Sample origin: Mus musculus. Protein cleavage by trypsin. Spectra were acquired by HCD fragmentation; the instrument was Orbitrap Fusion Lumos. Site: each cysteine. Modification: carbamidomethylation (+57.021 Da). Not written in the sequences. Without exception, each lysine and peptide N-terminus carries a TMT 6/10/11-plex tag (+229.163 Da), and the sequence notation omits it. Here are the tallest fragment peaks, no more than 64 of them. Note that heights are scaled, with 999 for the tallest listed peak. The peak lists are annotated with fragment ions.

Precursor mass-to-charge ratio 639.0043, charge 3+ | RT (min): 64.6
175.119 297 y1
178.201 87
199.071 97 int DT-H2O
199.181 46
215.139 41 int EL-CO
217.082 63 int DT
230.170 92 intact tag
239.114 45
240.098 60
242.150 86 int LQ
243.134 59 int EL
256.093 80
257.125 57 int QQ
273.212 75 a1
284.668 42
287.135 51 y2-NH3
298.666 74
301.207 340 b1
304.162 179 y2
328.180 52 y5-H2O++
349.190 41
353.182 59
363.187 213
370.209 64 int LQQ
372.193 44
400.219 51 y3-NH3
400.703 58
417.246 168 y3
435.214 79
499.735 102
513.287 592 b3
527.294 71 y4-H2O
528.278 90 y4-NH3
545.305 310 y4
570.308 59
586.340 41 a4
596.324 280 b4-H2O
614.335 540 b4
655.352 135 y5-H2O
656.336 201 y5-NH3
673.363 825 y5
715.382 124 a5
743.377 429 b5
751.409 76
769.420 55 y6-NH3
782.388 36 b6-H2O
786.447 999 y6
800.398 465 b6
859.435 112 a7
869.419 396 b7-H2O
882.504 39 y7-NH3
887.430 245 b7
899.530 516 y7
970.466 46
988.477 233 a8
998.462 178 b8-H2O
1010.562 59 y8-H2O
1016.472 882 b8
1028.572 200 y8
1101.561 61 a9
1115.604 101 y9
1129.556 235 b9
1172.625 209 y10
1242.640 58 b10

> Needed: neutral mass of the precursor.
A neutral mass of 1913.991 Da follows from (m/z − 1.00728) × 3.

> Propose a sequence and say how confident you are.
APDTEGSELLQQLER
Match confidence: 0.99